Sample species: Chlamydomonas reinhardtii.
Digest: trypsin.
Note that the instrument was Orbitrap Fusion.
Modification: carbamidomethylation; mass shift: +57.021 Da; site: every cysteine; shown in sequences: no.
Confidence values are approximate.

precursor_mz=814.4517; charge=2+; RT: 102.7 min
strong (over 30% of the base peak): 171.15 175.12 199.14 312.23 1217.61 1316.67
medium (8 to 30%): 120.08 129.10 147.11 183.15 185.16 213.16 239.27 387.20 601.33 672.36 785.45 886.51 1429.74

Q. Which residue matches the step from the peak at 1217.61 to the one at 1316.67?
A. Delta = 99.06; match: valine (V) (residue mass 99.07).

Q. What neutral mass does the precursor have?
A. The expression (m/z − 1.00728) × 2 evaluates to 1626.889 Da.

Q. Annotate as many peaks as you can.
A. y1 +R (175.12) | y3 +PD (387.20) | y5 +TL (601.33) | y6 +A (672.36) | y7 +L (785.45) | y8 +T (886.51) | y11 +DTD (1217.61) | y12 +V (1316.67) | y13 +L (1429.74) | b2 +VV (199.14) | b3 +L (312.23) | a2 (171.15) | internal-VL-CO (185.16) | internal-VL (213.16)

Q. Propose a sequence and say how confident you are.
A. VVLVDTDTLATLPDR [99%]

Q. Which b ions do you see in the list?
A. b2 and b3.

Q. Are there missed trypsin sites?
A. The peptide contains none.